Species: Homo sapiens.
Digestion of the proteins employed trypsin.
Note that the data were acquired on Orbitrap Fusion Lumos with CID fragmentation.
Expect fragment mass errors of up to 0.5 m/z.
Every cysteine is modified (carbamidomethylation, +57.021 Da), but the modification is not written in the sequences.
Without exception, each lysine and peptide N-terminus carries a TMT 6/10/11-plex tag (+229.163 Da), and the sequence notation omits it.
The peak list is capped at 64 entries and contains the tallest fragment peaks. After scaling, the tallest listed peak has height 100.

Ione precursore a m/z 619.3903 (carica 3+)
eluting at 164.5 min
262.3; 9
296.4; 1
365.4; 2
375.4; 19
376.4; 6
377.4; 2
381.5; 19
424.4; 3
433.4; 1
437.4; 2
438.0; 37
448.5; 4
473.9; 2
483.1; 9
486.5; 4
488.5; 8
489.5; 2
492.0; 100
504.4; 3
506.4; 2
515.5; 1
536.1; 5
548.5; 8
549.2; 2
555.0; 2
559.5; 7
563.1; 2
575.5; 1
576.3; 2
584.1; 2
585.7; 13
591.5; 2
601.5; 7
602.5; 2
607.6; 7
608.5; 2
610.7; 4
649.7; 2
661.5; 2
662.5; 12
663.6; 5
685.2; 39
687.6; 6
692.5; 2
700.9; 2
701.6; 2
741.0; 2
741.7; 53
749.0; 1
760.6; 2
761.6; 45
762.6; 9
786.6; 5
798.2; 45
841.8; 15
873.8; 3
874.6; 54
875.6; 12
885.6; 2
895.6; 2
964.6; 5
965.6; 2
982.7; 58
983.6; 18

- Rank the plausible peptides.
  TLAFVIPVVQALLSR (99%)

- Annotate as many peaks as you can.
  - y2, 262.3
- y3, 375.4
- y3 M+1, 376.4
- b5^2+, 381.5
- b6^2+, 438.0
- y9-H2O^2+, 483.1
- b7^2+, 486.5
- y4, 488.5
- y4 M+1, 489.5
- y9^2+, 492.0
- b8^2+, 536.1
- y10^2+, 548.5
- y5, 559.5
- b9^2+, 585.7
- b10^2+, 649.7
- b4, 662.5
- b4 M+1, 663.6
- b11^2+, 685.2
- y6, 687.6
- b12^2+, 741.7
- b5, 761.6
- b5 M+1, 762.6
- y7, 786.6
- b13^2+, 798.2
- b14^2+, 841.8
- b6, 874.6
- b6 M+1, 875.6
- y8, 885.6
- y9, 982.7
- y9 M+1, 983.6

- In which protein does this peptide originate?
  ATP-dependent RNA helicase DDX51 (DDX51, Q8N8A6), residues 263 to 277.